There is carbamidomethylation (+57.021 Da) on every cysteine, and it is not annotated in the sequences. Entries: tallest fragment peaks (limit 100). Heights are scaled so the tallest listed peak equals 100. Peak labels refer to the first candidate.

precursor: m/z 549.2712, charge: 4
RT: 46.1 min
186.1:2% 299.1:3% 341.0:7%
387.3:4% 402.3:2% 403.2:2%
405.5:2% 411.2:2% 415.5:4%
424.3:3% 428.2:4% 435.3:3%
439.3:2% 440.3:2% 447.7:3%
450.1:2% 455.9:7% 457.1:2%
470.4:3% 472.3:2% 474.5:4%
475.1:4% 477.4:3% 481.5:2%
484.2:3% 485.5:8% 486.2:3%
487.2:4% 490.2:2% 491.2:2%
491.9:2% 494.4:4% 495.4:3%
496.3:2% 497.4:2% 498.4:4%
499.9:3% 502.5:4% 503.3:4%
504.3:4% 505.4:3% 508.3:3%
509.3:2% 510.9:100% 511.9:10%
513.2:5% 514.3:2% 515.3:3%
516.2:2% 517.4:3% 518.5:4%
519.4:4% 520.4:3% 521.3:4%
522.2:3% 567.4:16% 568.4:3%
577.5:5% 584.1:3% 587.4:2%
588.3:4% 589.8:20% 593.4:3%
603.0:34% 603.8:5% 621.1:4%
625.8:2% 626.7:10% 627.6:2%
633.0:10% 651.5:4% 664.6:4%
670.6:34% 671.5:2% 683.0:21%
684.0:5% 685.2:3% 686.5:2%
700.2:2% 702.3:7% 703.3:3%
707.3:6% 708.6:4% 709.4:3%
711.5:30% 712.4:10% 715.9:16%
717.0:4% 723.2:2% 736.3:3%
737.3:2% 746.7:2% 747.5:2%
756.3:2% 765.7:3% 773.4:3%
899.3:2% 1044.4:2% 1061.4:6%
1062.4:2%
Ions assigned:
435.3: y3 +FLR
510.9: y8^2+
567.4: y9^2+ +I
603.0: y10^2+ +A
683.0: y11^2+ +C
711.5: y12^2+ +G
589.8: y15^3+ +CNA
633.0: y16^3+ +E
670.6: y17^3+ +L
186.1: b2 +AN
299.1: b3 +L
428.2: b4 +E
588.3: b5 +C
702.3: b6 +N
773.4: b7 +A
1061.4: b10 +GCA
703.3: b6 M+1
1062.4: b10 M+1
Likeliest peptide: ANLECNAGCAIPITHHFLR
Est. probability: 0.99
Share of listed intensity explained: 51%; Bonds covered: 11 of 18; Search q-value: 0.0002; Organism: Trypanosoma cruzi; Residues the ladder does not order: A1-N2, P12-H16, F17-R19

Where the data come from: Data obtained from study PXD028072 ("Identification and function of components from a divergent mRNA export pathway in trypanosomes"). Sample: Trypanosoma cruzi Dm28c. Enzyme used for proteolysis: trypsin. Acquisition instrument: LTQ Orbitrap XL ETD. Fragment m/z values are accurate only to about 0.5.